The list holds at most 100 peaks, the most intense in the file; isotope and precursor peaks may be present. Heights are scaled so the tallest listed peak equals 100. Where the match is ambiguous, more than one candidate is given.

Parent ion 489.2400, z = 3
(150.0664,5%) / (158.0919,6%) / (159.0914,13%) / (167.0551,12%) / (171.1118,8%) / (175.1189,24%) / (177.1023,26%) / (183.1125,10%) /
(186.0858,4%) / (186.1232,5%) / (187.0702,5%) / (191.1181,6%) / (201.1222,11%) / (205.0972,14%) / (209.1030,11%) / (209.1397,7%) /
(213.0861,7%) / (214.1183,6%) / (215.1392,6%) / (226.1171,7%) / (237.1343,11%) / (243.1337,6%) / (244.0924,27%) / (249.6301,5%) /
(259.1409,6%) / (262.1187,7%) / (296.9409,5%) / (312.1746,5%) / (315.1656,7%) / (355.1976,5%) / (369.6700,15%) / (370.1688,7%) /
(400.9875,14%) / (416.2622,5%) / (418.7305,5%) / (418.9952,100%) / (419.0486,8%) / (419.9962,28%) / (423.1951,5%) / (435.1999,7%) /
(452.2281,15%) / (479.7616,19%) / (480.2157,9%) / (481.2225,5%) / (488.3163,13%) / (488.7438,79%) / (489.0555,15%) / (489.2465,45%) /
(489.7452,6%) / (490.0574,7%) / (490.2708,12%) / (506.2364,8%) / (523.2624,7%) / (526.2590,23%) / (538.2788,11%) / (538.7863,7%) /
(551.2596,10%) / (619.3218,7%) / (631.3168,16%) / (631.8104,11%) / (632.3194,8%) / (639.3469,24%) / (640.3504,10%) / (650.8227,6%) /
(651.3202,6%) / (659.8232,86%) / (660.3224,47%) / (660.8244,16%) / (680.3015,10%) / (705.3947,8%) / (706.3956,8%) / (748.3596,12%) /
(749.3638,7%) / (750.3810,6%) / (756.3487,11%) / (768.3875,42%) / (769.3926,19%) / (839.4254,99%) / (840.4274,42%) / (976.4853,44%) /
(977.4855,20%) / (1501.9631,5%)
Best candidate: FGGEVHAEISYTR 0.99
PTMs: none; Calculated mass: 1464.6997 Da; Intensity explained: 52%; Cleavages seen: 10 of 12; Organism: Aquifex aeolicus; Precursor neutral mass: 1464.698 Da; Peptide ends: one end was not made by the enzyme
Peak annotations: 158.0919 -> y1-NH3, 175.1189 -> y1, 177.1023 -> a2, 183.1125 -> internal IS-H2O, 187.0702 -> internal GE, 201.1222 -> internal IS, 205.0972 -> b2, 209.1030 -> internal HA, 209.1397 -> internal VH-CO, 215.1392 -> internal EI-CO, 237.1343 -> internal VH, 243.1337 -> internal EI, 244.0924 -> internal GGE, 259.1409 -> y2-NH3, 262.1187 -> b3, 526.2590 -> y4, 538.2788 -> y9++, 631.3168 -> y11++, 639.3469 -> y5, 640.3504 -> y5 13C, 650.8227 -> y12-H2O++, 651.3202 -> y12-H2O++ 13C, 659.8232 -> y12++, 660.3224 -> y12++ 13C, 660.8244 -> y12++ 13C2, 750.3810 -> y6-H2O, 768.3875 -> y6, 769.3926 -> y6 13C, 839.4254 -> y7, 840.4274 -> y7 13C, 976.4853 -> y8, 977.4855 -> y8 13C

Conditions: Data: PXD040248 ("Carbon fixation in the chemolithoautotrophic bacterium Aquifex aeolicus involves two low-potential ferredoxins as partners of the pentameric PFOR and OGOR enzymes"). Sample: Aquifex aeolicus. Shotgun proteomic profiling of the chemolithoautotrophic hyperthermophile Aquifex aeolicus grown on hydrogen, thiosulfate and CO2, to check which carbon fixation enzymes (reverse TCA cycle, putative Wood-Ljungdahl-like pathway) are produced. These two runs are duplicate total-protein extracts prepared with the S-Trap method; there is no experimental contrast. Conditions of this sample: strain: VF5; material: cells; medium: SME mineral medium with thiosulfate under H2/CO2; time: late exponential phase; extract: total protein extract (5% SDS), S-Trap digestion. Digested with trypsin. The instrument was Q Exactive, and the fragmentation method was HCD.